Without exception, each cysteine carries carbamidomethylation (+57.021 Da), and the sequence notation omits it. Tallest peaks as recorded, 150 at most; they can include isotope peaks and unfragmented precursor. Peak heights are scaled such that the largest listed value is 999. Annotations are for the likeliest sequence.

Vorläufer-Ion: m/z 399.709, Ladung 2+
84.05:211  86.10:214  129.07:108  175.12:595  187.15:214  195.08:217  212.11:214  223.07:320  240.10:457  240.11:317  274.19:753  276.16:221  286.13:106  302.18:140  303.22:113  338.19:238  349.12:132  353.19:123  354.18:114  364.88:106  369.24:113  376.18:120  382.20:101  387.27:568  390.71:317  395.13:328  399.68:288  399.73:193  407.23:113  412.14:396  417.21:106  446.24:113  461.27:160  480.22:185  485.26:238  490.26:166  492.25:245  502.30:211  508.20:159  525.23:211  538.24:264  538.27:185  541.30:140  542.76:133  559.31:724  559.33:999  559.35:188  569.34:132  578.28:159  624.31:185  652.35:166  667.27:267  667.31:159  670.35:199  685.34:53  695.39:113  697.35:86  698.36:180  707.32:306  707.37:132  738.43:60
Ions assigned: 175.12: y(1) +R, 274.19: y(2) +V, 387.27: y(3) +L, 502.30: y(4) +D, 559.31: y(5) +G, 240.10: b(2) +[-17.0265]-QQ, 412.14: b(4) +GD, 525.23: b(5) +L, 624.31: b(6) +V, 541.30: y(5)-H2O, 670.35: y(6)-NH3, 223.07: b(2)-NH3, 395.13: b(4)-NH3, 508.20: b(5)-NH3, 212.11: a(2), 390.71: precursor-H2O++, 86.10: imm L/I
Likeliest peptide: [-17.0265]-QQGDLVR
Est. probability: 99%
Other contenders: none
Chemical formula: C33H55N11O12
Calculated monoisotopic mass: 797.4032 Da
Explained intensity: 43%
Bonds covered: 5 of 6
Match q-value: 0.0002
Protein: Glycine--tRNA ligase (GARS1, P41250)
Protein positions: 73-79

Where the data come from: In terms of species, the sample is from Homo sapiens. Proteins were cut into peptides with trypsin. The mass spectrometer was TripleTOF 5600.